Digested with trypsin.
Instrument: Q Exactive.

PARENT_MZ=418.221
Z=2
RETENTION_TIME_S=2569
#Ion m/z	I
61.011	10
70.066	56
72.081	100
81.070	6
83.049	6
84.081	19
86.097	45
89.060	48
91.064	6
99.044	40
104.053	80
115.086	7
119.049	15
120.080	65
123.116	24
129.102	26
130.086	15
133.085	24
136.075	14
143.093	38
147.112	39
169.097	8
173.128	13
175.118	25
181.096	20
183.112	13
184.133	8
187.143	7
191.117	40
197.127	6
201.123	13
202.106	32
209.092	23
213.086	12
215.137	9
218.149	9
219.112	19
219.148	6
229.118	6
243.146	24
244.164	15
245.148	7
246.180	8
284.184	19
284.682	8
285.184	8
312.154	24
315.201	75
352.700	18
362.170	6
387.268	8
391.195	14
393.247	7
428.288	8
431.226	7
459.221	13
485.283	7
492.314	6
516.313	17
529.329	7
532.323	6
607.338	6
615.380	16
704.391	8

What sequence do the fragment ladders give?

The neutral mass calculated from the precursor m/z 418.221 and charge 2+ is 834.427 Da.

y ions read from the C-terminal end; the starting point is water plus a proton (19.018):
y1 147.112: +128.094 = K
y2 246.180: +99.068 = V
y3 393.247: +147.067 = F
y4 492.314: +99.067 = V
y5 607.338: +115.024 = D
y6 704.391: +97.053 = P
Last y ion to MH+: 131.04 = M

The match is the peptide MPDVFVK. Its calculated mass is 834.431 Da.

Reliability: 99%
Ion assignments: [(70.066, "immonium P"), (72.081, "immonium V"), (84.081, "immonium K-NH3"), (104.053, "immonium M"), (120.080, "immonium F"), (129.102, "y1-H2O"), (130.086, "y1-NH3"), (147.112, "y1"), (246.180, "y2"), (312.154, "internal-PDV"), (352.700, "y6^2+"), (362.170, "internal-DVF"), (393.247, "y3"), (459.221, "internal-PDVF"), (492.314, "y4"), (607.338, "y5"), (704.391, "y6")]